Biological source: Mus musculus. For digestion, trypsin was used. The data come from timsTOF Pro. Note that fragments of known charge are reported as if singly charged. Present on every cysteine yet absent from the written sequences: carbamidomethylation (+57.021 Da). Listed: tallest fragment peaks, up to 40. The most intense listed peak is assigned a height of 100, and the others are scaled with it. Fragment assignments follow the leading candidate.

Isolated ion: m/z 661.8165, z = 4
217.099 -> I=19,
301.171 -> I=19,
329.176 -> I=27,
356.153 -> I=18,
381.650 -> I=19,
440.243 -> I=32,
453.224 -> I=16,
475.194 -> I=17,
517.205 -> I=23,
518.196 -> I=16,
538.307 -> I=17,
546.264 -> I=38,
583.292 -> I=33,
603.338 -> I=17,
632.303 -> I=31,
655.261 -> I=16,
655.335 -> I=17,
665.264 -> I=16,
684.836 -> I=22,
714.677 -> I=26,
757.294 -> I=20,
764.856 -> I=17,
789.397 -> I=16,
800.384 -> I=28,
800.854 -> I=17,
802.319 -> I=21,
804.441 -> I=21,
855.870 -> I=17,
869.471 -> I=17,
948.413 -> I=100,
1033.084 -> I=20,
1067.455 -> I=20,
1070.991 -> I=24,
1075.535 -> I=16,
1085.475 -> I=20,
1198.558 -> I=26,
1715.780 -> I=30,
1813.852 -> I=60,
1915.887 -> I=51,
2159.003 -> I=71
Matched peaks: 546.264 [y4], 684.836 [y11^2+], 764.856 [y12^2+], 800.384 [y13^2+], 948.413 [y7], 1067.455 [y8-H2O], 1070.991 [y18-H2O^2+], 1085.475 [y8], 1198.558 [y9], 1813.852 [y15], 2159.003 [y18]
Assignment: SLDGIPFTVDACGLIHCIEDFHK
Match confidence: 90%
Alternative assignments: none in contention
Modifications: only the fixed ones
Formula: C117H178N30O36S2
Precursor error: -3.5 ppm
Explained intensity: 40%
Bonds covered: 9 of 22
Protein: Lipoma-preferred partner homolog (Lpp, Q8BFW7)
Position in protein: 509-531
Precursor neutral mass: 2643.237 Da